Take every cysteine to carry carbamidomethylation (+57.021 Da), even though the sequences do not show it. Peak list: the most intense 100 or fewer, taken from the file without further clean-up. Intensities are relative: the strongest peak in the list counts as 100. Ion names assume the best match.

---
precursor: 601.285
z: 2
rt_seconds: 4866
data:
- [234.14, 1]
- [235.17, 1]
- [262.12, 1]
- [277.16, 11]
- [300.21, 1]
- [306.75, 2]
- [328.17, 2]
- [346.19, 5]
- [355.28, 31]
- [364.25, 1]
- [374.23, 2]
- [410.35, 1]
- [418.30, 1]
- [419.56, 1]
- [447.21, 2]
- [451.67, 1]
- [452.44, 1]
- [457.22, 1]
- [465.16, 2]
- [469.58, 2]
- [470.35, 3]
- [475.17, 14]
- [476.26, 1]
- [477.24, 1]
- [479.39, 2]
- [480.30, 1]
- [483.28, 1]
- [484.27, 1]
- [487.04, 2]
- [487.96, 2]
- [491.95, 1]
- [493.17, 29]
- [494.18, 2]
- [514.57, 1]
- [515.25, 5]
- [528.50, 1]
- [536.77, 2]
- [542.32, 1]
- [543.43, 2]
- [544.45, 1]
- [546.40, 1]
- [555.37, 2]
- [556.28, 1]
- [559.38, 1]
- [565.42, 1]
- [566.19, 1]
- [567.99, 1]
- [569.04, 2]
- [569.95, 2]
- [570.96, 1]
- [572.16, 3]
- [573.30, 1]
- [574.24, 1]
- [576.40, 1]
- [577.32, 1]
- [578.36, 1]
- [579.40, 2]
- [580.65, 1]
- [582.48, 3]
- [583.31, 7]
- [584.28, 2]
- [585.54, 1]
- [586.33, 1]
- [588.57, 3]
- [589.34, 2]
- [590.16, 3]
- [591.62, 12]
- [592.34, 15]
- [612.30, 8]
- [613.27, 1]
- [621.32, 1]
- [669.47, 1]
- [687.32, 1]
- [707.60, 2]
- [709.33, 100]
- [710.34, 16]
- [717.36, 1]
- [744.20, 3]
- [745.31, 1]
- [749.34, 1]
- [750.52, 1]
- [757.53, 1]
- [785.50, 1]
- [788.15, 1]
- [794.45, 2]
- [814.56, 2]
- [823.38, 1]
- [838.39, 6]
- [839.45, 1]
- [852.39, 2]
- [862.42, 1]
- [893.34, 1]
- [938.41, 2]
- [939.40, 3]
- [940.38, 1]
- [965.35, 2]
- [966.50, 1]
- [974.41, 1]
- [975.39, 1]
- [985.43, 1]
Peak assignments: 515.25 (y4) | 612.30 (y5) | 306.75 (y5^2+) | 709.33 (y6) | 355.28 (y6^2+) | 838.39 (y7) | 493.17 (b4) | 590.16 (b5) | 346.19 (b3-H2O) | 475.17 (b4-H2O) | 572.16 (b5-H2O) | 592.34 (prec-H2O^2+) | 476.26 (b4-H2O 13C) | 494.18 (b4 13C) | 573.30 (b5-H2O 13C) | 613.27 (y5 13C) | 710.34 (y6 13C) | 839.45 (y7 13C)
ID: ESFEPPPGWR [firm]
PTMs: none; Elemental formula: C56H76N14O16; Monoisotopic mass: 1200.5564 Da; Share of listed intensity explained: 62%; Bonds covered: 4 of 9; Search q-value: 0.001; Residues whose order the peaks leave open: E1-F3, P7-R10

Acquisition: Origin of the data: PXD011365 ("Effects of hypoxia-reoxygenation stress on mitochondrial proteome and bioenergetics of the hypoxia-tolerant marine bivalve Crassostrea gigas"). Origin (species): Magallana gigas. Recorded for this sample: material: gill mitochondria; extract: phosphoprotein-enriched mitochondrial proteins. The proteins underwent trypsin digestion. Tandem mass spectra were obtained by CID. MS2 resolution: low (0.5 m/z tolerance).